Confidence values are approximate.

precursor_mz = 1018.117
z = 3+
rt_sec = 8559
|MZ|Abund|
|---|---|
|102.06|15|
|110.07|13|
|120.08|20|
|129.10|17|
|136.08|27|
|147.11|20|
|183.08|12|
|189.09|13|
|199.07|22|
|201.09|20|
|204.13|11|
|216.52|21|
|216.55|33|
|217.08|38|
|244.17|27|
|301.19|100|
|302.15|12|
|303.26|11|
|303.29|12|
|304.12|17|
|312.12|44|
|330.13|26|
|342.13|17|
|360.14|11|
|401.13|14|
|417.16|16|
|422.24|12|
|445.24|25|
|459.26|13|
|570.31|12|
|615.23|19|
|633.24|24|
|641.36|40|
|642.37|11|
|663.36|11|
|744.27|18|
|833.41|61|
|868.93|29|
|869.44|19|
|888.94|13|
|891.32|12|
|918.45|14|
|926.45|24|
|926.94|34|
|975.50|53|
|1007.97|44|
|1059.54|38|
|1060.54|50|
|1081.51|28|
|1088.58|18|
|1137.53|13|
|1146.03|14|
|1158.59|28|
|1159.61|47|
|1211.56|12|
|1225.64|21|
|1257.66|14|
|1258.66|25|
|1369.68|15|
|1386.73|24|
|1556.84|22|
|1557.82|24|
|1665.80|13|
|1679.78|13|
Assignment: [Acetyl]-ASESDTEEFYDAPEDVHLGGGYPVGSPGK (99%)
Modified residues: acetylation on the N-terminus
Share of listed intensity explained: 62%
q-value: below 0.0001
Observed mass: 3051.329 Da
Order not fixed by the main ion series: A1-S2, D5-T6, P13-V16, G20-Y22, P23-V24, G25-S26
Annotation:
m/z 102.06: Imm-E
m/z 110.07: Imm-H
m/z 120.08: Imm-F
m/z 129.10: y1-H2O
m/z 136.08: Imm-Y
m/z 147.11: y1
m/z 183.08: b2-H2O
m/z 189.09: internal SE-CO
m/z 199.07: internal SE-H2O
m/z 201.09: b2
m/z 204.13: y2
m/z 217.08: internal SE
m/z 301.19: y3
m/z 304.12: internal SES
m/z 312.12: b3-H2O
m/z 330.13: b3
m/z 342.13: internal PED
m/z 360.14: internal TEE
m/z 417.16: b4
m/z 445.24: y5
m/z 615.23: b6-H2O
m/z 633.24: b6
m/z 641.36: y7
m/z 744.27: b7-H2O
m/z 833.41: y17²⁺
m/z 868.93: y18²⁺
m/z 891.32: b8
m/z 918.45: y10
m/z 926.45: y19²⁺
m/z 975.50: y11
m/z 1007.97: y20²⁺
m/z 1081.51: y21²⁺
m/z 1088.58: y12
m/z 1137.53: y22-NH3²⁺
m/z 1146.03: y22²⁺
m/z 1225.64: y13
m/z 1665.80: y17

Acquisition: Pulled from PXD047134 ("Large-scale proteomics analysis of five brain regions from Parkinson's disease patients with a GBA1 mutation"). Organism: Homo sapiens. The sample: material: brain tissue; clinical group: control. The proteins had been digested by trypsin. Fragmentation: HCD; instrument: Q Exactive HF.